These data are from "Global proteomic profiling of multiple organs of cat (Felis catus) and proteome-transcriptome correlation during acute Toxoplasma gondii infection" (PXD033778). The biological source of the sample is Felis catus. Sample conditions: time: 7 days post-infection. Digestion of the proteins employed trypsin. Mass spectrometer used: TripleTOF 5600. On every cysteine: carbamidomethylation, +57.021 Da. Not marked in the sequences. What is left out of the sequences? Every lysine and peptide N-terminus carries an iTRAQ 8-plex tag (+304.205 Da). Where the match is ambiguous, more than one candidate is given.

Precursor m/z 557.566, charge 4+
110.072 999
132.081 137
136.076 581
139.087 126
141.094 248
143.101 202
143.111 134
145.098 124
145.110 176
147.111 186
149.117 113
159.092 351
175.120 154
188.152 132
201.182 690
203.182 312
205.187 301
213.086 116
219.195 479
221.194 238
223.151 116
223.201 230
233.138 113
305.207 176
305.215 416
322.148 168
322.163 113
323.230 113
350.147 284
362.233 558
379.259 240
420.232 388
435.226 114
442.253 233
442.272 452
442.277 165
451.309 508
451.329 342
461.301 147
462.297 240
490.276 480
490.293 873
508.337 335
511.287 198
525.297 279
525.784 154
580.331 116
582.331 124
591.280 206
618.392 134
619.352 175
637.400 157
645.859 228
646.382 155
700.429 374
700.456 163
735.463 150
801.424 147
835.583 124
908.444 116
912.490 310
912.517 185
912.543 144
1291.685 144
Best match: GQPLPDHLQMAVQGK [very high, 99%]
Mods: only the fixed ones; Chemical formula: C84[13C]14H163N27[15N]2O27S; Calculated monoisotopic mass: 2226.2404 Da; Bonds covered: 8 of 14; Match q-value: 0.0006; Species: Felis catus
Peak annotations: 508.337 y2; 735.463 y4; 362.233 b1; 490.293 b2; 700.429 b4; 912.517 b6; 525.297 b7²⁺; 645.859 b9²⁺; 618.392 y3-H2O; 462.297 a2; 350.147 internal PDH; 110.072 immonium H; 305.215 intact tag